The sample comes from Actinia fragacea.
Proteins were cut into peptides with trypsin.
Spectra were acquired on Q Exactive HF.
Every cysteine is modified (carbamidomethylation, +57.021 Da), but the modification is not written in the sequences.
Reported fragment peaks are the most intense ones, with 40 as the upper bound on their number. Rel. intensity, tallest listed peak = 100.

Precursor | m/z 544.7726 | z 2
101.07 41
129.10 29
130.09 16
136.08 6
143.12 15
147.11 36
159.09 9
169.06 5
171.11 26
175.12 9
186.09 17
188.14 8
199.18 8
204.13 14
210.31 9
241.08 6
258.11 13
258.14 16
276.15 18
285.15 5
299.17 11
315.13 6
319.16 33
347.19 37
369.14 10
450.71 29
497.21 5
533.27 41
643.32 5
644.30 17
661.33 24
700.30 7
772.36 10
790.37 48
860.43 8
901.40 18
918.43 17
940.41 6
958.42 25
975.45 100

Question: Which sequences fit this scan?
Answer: LGQEQWAEK
Confidence: almost certain

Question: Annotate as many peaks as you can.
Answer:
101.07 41 Imm-Q
129.10 29 y1-H2O
130.09 16 y1-NH3
136.08 6 ?
143.12 15 a2
147.11 36 y1
159.09 9 Imm-W
169.06 5 ?
171.11 26 b2
175.12 9 ?
186.09 17 int(GQ)
188.14 8 ?
199.18 8 ?
204.13 14 ?
210.31 9 ?
241.08 6 ?
258.11 13 int(QE)
258.14 16 y2-H2O
276.15 18 y2
285.15 5 ?
299.17 11 b3
315.13 6 int(GQE)
319.16 33 ?
347.19 37 y3
369.14 10 ?
450.71 29 y7-H2O++
497.21 5 ?
533.27 41 y4
643.32 5 y5-H2O
644.30 17 y5-NH3
661.33 24 y5
700.30 7 ?
772.36 10 y6-H2O
790.37 48 y6
860.43 8 ?
901.40 18 y7-NH3
918.43 17 y7
940.41 6 ?
958.42 25 y8-NH3
975.45 100 y8

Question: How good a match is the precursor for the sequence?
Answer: +0.8 ppm, based on a calculated m/z of 544.7722.

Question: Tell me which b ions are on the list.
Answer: b2 and b3.

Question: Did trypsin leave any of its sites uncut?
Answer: None were missed.